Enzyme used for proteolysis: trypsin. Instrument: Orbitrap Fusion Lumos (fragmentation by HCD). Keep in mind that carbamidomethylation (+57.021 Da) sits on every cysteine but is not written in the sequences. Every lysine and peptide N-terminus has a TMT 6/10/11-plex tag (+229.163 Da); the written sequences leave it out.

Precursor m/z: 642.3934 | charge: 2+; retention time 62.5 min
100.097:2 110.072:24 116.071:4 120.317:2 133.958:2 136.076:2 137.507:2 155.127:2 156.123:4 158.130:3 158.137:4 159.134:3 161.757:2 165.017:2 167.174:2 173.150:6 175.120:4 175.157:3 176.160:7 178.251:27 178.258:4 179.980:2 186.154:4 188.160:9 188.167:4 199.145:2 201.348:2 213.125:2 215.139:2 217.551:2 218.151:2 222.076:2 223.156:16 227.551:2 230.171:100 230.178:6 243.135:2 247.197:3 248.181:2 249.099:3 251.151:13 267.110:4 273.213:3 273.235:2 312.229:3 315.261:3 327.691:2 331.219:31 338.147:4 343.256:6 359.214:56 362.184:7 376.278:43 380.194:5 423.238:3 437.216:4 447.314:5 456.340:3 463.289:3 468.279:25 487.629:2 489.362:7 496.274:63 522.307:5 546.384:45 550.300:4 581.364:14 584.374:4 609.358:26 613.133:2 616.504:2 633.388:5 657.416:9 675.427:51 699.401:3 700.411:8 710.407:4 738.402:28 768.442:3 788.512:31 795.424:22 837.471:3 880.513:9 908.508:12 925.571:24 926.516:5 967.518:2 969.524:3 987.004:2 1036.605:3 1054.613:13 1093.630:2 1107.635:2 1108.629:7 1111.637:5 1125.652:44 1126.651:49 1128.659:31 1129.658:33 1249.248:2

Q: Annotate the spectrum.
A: y1 +K = 376.28 | y2 +I = 489.36 | y3 +G = 546.38 | y4 +E = 675.43 | y5 +I = 788.51 | y6 +H = 925.57 | y6(2+) = 463.29 | b1 +E = 359.21 | b2 +H = 496.27 | b3 +I = 609.36 | b4 +E = 738.40 | b5 +G = 795.42 | b6 +I = 908.51 | y4-H2O = 657.42 | a1 = 331.22 | a2 = 468.28 | a3 = 581.36 | a4 = 710.41 | a6 = 880.51 | prec-H2O(2+) = 633.39 | int IE-CO = 215.14 | int HI-CO = 223.16 | int IE = 243.14 | int HI = 251.15 | int HIE-H2O = 362.18 | int HIE = 380.19 | int HIEG = 437.22 | immonium H = 110.07 | intact tag = 230.17

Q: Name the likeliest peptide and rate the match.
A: EHIEGIK, 0.99

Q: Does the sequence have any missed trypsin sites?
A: No site was missed.